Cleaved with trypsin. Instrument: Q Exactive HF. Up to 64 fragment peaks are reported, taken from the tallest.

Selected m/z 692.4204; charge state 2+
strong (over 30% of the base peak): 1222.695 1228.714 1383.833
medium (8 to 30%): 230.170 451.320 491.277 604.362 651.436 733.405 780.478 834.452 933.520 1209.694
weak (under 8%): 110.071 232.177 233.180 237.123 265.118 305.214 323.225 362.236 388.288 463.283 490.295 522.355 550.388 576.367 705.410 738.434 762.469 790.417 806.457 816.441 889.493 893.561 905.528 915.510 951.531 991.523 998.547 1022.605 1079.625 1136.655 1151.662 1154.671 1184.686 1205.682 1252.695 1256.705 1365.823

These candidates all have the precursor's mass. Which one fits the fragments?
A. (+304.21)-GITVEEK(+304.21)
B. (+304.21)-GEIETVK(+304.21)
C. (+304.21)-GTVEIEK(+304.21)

Choice B ((+304.21)-GEIETVK(+304.21)).

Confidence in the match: 99%
Fragment ions:
ion	m/z
tag ion	305.21
b1+	362.24
y1+	451.32
a2+	463.28
b2+	491.28
y2+	550.39
a3+	576.37
b3+	604.36
y3+	651.44
a4+	705.41
b4+	733.41
y4-H2O+	762.47
y4+	780.48
a5+	806.46
b5-H2O+	816.44
b5+	834.45
y5+	893.56
a6+	905.53
b6-H2O+	915.51
b6+	933.52
y6+	1022.61
p+	1383.83